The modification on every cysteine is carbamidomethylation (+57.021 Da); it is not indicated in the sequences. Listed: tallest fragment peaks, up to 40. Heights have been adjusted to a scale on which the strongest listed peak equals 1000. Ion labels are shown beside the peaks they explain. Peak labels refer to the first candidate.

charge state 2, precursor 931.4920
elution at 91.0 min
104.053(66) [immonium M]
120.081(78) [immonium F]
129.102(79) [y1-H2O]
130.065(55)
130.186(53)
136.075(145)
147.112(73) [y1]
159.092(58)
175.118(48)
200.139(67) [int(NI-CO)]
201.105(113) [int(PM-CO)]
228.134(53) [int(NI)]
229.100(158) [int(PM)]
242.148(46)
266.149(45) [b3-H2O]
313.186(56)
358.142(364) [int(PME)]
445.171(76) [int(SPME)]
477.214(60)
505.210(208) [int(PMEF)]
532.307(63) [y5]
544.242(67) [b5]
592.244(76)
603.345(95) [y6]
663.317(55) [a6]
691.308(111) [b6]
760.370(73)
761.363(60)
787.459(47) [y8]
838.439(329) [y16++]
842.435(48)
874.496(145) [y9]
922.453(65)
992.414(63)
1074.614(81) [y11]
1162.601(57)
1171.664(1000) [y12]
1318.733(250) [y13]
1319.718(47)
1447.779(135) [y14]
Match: VSPMEFPSLSAIASANIK
Conf.: confident, 99%
Close rivals: nothing close
Calculated monoisotopic mass: 1860.9655 Da | Error: +2.1 ppm | Backbone bonds with an ion: 10 of 17 | Protein match: GYF domain-containing protein (AXG93_1962s1710, A0A176WEG7) | Residues: 1801-1818 | Organism: Marchantia polymorpha | Precursor neutral mass: 1860.969 Da

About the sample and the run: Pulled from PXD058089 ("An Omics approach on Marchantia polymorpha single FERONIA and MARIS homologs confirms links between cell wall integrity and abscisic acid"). The sample material stems from Marchantia polymorpha. The sample: run type: fraction series; material: thallus with rhizoids; pooled conditions: Tak-1, Tak-2, Mpfer-1, Mpmri-1; extract: strong cation exchange fractionation; fraction: SCX fraction 8. Protease: trypsin. Spectra were acquired by HCD fragmentation; the instrument was Q Exactive Plus.